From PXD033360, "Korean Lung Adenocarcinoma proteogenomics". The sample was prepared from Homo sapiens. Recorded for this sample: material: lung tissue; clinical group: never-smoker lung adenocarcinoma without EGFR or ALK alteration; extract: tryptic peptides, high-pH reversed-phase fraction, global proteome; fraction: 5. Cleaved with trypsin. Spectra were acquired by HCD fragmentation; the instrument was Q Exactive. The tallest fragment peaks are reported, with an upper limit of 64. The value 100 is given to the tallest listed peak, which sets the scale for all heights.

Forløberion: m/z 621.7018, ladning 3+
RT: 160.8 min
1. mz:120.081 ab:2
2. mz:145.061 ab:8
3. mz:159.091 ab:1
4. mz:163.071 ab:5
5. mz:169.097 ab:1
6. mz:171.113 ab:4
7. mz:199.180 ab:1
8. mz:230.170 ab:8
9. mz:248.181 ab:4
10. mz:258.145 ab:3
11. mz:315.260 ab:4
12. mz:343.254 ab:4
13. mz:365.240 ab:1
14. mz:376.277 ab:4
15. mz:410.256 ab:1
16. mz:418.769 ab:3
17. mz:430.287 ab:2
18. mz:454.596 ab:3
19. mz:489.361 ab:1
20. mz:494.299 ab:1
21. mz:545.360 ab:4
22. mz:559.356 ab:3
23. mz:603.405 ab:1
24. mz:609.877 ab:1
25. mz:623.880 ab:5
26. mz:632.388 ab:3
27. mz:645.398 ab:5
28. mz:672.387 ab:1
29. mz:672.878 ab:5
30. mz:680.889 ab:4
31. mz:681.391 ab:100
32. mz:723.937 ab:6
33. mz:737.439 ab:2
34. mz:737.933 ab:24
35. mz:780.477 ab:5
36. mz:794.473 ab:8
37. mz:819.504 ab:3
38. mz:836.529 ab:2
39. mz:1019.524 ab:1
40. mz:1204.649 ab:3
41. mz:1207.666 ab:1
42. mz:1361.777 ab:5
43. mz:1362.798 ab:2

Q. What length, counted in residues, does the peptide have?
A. A total of 15 residues.

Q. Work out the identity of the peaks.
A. [(163.071, "y2 +GS"), (343.254, "b1 +[TMT6plex]-L"), (430.287, "b2 +S"), (836.529, "b5 +LHR"), (418.769, "b5^2+"), (559.356, "b8^2+ +PAL"), (623.880, "b9^2+ +E"), (1361.777, "b10 +D"), (681.391, "b10^2+"), (737.933, "b11^2+ +L"), (794.473, "b12^2+ +L"), (145.061, "y2-H2O"), (258.145, "y3-H2O"), (819.504, "b5-NH3"), (410.256, "b5-NH3^2+"), (494.299, "b7-NH3^2+"), (672.387, "b10-H2O^2+"), (672.878, "b10-NH3^2+"), (315.260, "a1"), (169.097, "internal PA"), (171.113, "internal LG"), (230.170, "intact tag")]

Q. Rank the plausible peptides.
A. [TMT6plex]-LSLHRPALEDLLLGS
P(correct): 99%

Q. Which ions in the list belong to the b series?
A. b1, b2, b5, b8, b9, b10, b11 and b12.

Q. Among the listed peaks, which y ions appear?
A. y2.